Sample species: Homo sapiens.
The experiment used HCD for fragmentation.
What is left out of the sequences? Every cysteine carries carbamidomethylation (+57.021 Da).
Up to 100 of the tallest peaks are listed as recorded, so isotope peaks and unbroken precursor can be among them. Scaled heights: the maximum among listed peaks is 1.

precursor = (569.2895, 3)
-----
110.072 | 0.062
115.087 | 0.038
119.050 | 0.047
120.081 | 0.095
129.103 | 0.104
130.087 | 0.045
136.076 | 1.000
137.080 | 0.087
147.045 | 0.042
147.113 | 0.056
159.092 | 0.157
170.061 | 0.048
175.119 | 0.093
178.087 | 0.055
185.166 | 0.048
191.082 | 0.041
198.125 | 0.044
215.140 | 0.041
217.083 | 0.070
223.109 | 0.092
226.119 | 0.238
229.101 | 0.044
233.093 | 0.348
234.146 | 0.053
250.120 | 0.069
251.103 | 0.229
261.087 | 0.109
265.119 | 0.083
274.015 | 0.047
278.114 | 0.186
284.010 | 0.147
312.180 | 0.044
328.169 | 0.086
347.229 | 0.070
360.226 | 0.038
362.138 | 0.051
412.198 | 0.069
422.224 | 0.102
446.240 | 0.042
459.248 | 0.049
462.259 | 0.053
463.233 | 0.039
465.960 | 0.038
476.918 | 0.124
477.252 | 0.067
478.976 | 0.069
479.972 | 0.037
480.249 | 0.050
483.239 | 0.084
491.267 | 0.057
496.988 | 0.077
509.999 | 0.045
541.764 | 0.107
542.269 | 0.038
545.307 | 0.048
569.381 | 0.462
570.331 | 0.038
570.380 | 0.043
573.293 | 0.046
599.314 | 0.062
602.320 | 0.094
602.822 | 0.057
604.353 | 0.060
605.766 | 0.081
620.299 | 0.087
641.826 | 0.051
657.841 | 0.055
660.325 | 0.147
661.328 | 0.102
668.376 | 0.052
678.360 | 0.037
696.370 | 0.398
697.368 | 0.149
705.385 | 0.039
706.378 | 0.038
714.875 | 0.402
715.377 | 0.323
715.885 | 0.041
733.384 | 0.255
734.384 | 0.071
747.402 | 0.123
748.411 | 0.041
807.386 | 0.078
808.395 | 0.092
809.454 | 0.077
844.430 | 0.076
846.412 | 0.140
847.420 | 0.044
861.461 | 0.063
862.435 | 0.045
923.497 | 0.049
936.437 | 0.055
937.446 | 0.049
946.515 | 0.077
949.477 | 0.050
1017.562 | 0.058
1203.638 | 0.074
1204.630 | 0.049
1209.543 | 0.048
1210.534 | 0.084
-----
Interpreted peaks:
H immonium: 110.072
y1-H2O: 129.103
y1-NH3: 130.087
Y immonium: 136.076
Y immonium iso1: 137.080
y1: 147.113
W immonium: 159.092
y2: 234.146
a2: 250.120
b2-NH3: 261.087
b2: 278.114
y3: 347.229
int PQW: 412.198
y4: 462.259
int LPHD: 463.233
y12³⁺: 476.918
y12³⁺ iso1: 477.252
int PQWA: 483.239
y5: 599.314
y10²⁺: 602.320
y10²⁺ iso1: 602.822
int PQWAH: 620.299
y11-NH3²⁺: 657.841
y6-H2O: 678.360
y6: 696.370
y6 iso1: 697.368
y12²⁺: 714.875
y12²⁺ iso1: 715.377
int PQWAHL: 733.384
int PQWAHL iso1: 734.384
y7: 809.454
y8: 946.515
y10: 1203.638
Best candidate: YNPQWAHLPHDLSK (confident)
Modifications: none; Calculated monoisotopic mass: 1704.8372 Da; Bonds covered: 10 of 13; Species: Homo sapiens; Neutral mass: 1704.847 Da